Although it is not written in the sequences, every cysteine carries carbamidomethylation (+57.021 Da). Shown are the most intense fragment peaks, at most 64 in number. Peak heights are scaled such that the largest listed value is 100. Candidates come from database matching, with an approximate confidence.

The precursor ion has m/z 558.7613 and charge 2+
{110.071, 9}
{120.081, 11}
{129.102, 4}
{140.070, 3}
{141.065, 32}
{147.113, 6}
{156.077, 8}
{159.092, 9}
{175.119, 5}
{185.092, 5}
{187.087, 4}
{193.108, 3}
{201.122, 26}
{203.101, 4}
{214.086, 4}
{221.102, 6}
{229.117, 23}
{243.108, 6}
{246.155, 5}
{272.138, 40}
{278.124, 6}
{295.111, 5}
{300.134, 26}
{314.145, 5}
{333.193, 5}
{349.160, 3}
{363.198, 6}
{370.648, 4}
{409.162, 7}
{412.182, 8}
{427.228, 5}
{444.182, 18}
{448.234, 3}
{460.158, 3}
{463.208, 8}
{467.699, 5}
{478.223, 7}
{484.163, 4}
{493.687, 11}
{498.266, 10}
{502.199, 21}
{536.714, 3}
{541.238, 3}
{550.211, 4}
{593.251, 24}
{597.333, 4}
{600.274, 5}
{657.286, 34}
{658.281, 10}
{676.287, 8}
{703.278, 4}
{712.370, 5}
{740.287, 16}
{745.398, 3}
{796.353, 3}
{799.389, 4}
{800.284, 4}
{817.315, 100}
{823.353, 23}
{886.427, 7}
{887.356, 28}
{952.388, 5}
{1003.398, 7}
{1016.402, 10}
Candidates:
- ETSSDVALASH [90%]
Modifications: none | Molecular formula: C45H73N13O20 | Calculated mass: 1115.5095 Da | Explained intensity: 9% | Backbone bonds with an ion: 8 of 10 | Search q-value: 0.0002 | Specificity: one end was not made by the enzyme
Peaks accounted for:
imm. H: 110.07
y_1: 156.08
a_2: 203.10
y_2: 243.11
y_3: 314.15
y_4: 427.23
y_5: 498.27
y_6: 597.33
y_8: 799.39
y_9: 886.43

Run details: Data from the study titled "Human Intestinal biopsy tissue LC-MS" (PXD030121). The analysed material came from Homo sapiens. The digest was prepared with trypsin. Instrument: Orbitrap Exploris 480 (fragmentation by HCD).